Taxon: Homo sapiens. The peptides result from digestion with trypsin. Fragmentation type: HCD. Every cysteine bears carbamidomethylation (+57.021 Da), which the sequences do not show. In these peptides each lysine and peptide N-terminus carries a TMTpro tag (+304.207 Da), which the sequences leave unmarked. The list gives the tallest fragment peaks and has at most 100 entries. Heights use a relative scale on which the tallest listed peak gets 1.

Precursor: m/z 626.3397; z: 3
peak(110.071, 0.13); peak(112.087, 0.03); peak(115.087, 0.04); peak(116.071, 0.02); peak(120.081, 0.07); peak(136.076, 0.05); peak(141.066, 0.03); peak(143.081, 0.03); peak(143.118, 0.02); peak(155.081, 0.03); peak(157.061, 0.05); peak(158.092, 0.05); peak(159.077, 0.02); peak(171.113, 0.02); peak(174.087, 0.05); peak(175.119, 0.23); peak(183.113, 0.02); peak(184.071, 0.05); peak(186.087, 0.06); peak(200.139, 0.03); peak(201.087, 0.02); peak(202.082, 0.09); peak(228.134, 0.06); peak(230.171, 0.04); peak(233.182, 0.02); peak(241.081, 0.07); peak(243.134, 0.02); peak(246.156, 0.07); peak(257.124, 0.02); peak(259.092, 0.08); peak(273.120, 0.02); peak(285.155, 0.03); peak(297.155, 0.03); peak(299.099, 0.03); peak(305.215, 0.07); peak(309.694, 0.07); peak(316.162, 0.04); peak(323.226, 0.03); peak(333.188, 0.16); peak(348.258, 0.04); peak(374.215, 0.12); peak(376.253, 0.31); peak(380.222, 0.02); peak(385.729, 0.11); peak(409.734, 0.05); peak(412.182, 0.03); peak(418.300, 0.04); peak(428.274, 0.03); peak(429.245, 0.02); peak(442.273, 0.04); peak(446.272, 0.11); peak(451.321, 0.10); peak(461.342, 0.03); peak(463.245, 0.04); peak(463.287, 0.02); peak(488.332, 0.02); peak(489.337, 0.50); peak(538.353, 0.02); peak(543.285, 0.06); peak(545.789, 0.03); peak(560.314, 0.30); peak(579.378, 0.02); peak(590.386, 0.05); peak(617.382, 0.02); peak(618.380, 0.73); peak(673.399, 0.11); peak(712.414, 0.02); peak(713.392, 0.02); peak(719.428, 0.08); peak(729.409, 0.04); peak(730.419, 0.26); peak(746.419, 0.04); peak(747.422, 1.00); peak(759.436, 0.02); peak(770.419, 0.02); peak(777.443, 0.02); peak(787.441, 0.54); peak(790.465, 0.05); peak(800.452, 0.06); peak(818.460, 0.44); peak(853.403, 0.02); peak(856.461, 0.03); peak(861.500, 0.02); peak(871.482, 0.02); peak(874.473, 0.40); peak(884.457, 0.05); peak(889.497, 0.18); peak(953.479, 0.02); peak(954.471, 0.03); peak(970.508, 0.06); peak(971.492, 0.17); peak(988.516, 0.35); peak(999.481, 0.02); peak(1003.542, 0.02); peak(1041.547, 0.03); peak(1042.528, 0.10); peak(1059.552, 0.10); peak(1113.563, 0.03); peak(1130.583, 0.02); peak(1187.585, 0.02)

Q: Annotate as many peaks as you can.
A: 175.12 -> y1 +R | 246.16 -> y2 +A | 333.19 -> y3 +S | 446.27 -> y4 +L | 560.31 -> y5 +N | 673.40 -> y6 +L | 730.42 -> y7 +G | 787.44 -> y8 +G | 874.47 -> y9 +S | 988.52 -> y10 +N | 1059.55 -> y11 +A | 1130.58 -> y12 +A | 376.25 -> b1 +A | 489.34 -> b2 +L | 618.38 -> b3 +E | 747.42 -> b4 +E | 818.46 -> b5 +A | 889.50 -> b6 +A | 1003.54 -> b7 +N | 158.09 -> y1-NH3 | 316.16 -> y3-NH3 | 429.25 -> y4-NH3 | 543.29 -> y5-NH3 | 712.41 -> y7-H2O | 713.39 -> y7-NH3 | 770.42 -> y8-NH3 | 856.46 -> y9-H2O | 970.51 -> y10-H2O | 971.49 -> y10-NH3 | 1041.55 -> y11-H2O | 1042.53 -> y11-NH3 | 1113.56 -> y12-NH3 | 729.41 -> b4-H2O | 800.45 -> b5-H2O | 871.48 -> b6-H2O | 1187.59 -> b10-NH3 | 348.26 -> a1 | 461.34 -> a2 | 590.39 -> a3 | 719.43 -> a4 | 790.47 -> a5 | 861.50 -> a6 | 115.09 -> int(AA-CO) | 141.07 -> int(SA-H2O) | 143.08 -> int(AA) | 143.12 -> int(GL-CO) | 159.08 -> int(SA) | 171.11 -> int(GL) | 174.09 -> int(NS-CO) | 184.07 -> int(NS-H2O) | 186.09 -> int(AN) | 200.14 -> int(LN-CO) | 201.09 -> int(EA) | 202.08 -> int(NS) | 228.13 -> int(LN) | 241.08 -> int(EE-H2O) | 243.13 -> int(LE) | 257.12 -> int(AAN) | 259.09 -> int(EE) | 273.12 -> int(ANS) | 285.16 -> int(GLN) | 112.09 -> immonium R-NH3 | 305.22 -> intact tag

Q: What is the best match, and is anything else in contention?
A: ALEEAANSGGLNLSAR (very strong)